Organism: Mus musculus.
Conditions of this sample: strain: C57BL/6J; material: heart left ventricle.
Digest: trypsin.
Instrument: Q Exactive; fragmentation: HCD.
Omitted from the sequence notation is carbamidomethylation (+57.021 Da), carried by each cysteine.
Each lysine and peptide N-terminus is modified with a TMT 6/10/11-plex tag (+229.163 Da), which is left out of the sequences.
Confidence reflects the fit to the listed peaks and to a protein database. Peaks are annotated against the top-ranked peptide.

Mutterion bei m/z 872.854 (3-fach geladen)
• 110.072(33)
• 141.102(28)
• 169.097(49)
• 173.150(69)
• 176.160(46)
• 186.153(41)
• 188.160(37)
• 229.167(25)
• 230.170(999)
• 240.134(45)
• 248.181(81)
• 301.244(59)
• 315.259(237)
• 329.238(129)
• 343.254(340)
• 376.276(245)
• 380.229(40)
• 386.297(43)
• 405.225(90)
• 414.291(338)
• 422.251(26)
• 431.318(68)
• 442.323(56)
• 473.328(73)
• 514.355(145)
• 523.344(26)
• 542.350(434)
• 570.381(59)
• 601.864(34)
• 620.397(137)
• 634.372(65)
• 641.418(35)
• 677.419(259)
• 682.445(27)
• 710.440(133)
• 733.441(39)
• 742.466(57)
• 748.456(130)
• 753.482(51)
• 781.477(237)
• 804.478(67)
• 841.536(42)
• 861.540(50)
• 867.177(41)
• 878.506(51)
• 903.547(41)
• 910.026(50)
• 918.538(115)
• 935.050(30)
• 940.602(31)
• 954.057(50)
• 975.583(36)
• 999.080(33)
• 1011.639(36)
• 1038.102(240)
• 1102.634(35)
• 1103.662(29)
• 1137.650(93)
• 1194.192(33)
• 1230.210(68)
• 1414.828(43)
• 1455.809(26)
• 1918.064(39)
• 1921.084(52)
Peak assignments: [(141.102, "internal PA-CO"), (169.097, "internal PA"), (230.170, "tag ion"), (240.134, "internal PAA"), (315.259, "a1"), (343.254, "b1"), (376.276, "y1"), (386.297, "a2"), (414.291, "b2"), (422.251, "internal PPAR"), (514.355, "a3"), (523.344, "y2"), (542.350, "b3"), (601.864, "b10 2+"), (620.397, "y3"), (677.419, "y4"), (682.445, "a5"), (710.440, "b5"), (748.456, "y5"), (753.482, "a6"), (781.477, "b6"), (861.540, "y6"), (867.177, "precursor-NH3 3+"), (878.506, "b16 2+"), (910.026, "y16-NH3 2+"), (918.538, "y16 2+"), (935.050, "b17 2+"), (954.057, "y17 2+"), (975.583, "b8"), (999.080, "b19 2+"), (1038.102, "y19 2+"), (1137.650, "y21 2+"), (1414.828, "y12")]
Peptide: IAQPAAPPARPASALNLAGPFK
Match confidence: confident
Other candidates: none
Modifications: only the fixed ones
Molecular formula: C115[13C]8H200N30[15N]2O30
Monoisotopic mass: 2615.5317 Da
Protein match: Synaptopodin-2 (Synpo2, Q91YE8)
Position in protein: 801-822
Organism: Mus musculus
Probable second peptide in the scan: VLQATVVAVGSGGK (2+), giving b2 442.323, b3 570.381, y5 634.372, b4 641.418, y6 733.441, b5 742.466, y7 804.478, b6 841.536, y8 903.547, b7 940.602, b8 1011.639, y10 1103.662